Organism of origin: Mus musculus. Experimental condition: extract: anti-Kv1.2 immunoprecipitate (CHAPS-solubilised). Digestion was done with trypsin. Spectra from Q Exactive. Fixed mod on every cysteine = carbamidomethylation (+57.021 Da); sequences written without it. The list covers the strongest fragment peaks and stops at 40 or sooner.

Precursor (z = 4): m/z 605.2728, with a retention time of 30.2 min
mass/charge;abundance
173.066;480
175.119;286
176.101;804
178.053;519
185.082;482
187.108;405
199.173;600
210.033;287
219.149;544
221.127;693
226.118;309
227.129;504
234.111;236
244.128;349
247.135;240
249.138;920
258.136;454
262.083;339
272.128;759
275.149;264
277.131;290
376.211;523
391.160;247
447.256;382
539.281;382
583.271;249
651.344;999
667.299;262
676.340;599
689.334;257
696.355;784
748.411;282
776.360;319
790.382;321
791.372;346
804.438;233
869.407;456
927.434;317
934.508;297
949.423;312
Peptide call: GDVFTCS(fo)VM(ox)HEALHNHYTQK
Reliability: 20%
Other contenders: GDVFT(fo)CSVM(ox)HEALHNHYTQK - 10%; (fo)-GDVFTCSVM(ox)HEALHNHYTQK - 5%
Neutral mass: 2417.062 Da
Fragment matches for the first candidate: {"y_5(3+)": 226.118, "a_3": 244.128, "y_4": 539.281, "y_16(3+)": 667.299, "y_5": 676.340, "y_11(2+)": 689.334, "y_6": 790.382, "y_7": 927.434}